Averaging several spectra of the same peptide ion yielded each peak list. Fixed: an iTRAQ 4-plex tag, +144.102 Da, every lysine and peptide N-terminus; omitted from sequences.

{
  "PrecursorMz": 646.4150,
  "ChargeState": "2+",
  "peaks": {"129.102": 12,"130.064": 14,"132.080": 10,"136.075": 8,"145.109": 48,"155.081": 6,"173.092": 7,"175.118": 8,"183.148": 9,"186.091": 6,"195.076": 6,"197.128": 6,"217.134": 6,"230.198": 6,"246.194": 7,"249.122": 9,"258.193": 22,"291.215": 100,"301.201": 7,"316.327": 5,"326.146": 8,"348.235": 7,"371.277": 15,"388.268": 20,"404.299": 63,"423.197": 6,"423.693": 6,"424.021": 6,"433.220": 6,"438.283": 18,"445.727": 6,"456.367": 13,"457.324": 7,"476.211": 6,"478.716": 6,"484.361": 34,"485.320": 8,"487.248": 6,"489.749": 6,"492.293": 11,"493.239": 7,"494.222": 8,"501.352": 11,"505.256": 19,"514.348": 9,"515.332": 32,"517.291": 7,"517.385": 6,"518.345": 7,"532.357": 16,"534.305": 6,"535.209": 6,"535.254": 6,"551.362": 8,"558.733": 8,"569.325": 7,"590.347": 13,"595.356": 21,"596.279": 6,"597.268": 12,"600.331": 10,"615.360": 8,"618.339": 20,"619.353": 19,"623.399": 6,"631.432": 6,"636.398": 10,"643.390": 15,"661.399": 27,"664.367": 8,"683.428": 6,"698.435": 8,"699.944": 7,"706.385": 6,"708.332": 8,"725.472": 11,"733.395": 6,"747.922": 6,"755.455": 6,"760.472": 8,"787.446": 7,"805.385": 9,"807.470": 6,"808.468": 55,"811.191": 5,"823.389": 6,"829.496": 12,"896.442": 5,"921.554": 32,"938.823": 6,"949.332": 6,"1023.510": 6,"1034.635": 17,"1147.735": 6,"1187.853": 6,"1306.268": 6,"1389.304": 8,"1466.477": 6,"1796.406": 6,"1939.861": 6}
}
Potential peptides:
1. LIIFEQLK: near certain
Modifications: only the fixed ones; Formula: C57[13C]6H106N12[15N]2O14; Monoisotopic mass: 1290.8155 Da; Order not shown by the fragments: none
Ion assignments: {"tag ion": 145.109, "a1": 230.198, "b1": 258.193, "y1": 291.215, "b2": 371.277, "y2": 404.299, "a3": 456.367, "b3": 484.361, "y3-H2O": 514.348, "y3-NH3": 515.332, "y3": 532.357, "b4": 631.432, "y4-H2O": 643.390, "y4": 661.399, "b5": 760.472, "y5": 808.468, "y6": 921.554, "y7": 1034.635}

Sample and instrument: The sample material stems from Plasmodium falciparum. The spectra were recorded with HCD fragmentation.